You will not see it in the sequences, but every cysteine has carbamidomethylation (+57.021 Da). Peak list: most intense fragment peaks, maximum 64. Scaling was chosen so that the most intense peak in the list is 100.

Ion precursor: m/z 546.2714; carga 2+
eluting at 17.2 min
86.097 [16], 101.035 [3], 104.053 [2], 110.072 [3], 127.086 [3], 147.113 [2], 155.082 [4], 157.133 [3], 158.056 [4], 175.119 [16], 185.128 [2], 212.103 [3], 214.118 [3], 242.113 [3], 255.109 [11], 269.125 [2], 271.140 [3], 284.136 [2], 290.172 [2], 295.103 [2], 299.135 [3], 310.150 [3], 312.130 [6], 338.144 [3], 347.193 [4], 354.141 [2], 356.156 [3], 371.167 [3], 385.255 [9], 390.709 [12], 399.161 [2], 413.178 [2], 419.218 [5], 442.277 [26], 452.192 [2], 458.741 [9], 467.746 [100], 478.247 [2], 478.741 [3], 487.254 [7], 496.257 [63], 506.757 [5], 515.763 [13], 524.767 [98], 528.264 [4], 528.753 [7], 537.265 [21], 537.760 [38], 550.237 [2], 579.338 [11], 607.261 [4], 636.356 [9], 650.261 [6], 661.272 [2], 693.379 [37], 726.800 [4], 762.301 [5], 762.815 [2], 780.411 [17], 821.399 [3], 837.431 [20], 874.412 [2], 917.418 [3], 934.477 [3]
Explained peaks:
| m/z | ion |
|---|---|
| 175.119 | y(1) +R |
| 385.255 | y(3) +PL |
| 442.277 | y(4) +G |
| 579.338 | y(5) +H |
| 636.356 | y(6) +G |
| 693.379 | y(7) +G |
| 347.193 | y(7)^2 |
| 780.411 | y(8) +S |
| 390.709 | y(8)^2 |
| 837.431 | y(9) +G |
| 419.218 | y(9)^2 |
| 934.477 | y(10) +P |
| 467.746 | y(10)^2 |
| 496.257 | y(11)^2 +G |
| 101.035 | b(1) +[Carbamyl]-G |
| 158.056 | b(2) +G |
| 255.109 | b(3) +P |
| 312.130 | b(4) +G |
| 399.161 | b(5) +S |
| 650.261 | b(8) +GGH |
| 917.418 | b(11) +GPL |
| 458.741 | y(10)-H2O^2 |
| 487.254 | y(11)-H2O^2 |
| 284.136 | a(4) |
| 371.167 | a(5) |
| 537.265 | p-H2O^2 |
| 537.760 | p-NH3^2 |
| 127.086 | internal GP-CO |
| 155.082 | internal GP |
| 212.103 | internal GPG |
| 242.113 | internal PGS |
| 299.135 | internal GPGS |
| 356.156 | internal PGSGG |
| 86.097 | L/I immonium |
| 110.072 | H immonium |
Shortlist: {"[Carbamyl]-GGPGSGGHGPLR": 0.99}
Molecular formula: C44H70N18O15
Monoisotopic mass: 1090.5268 Da
Error: +1.3 ppm
Matched intensity: 72%
Cleavages seen: 10 of 11
Order taken from the database: P10-L11

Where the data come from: Derived from Homo sapiens. Conditions of this sample: strain: U2OS; treatment: untreated; time: 0 h; extract: His10-SUMO-2 conjugate purification (denaturing). Digestion of the proteins employed trypsin. Method used for fragmentation: HCD.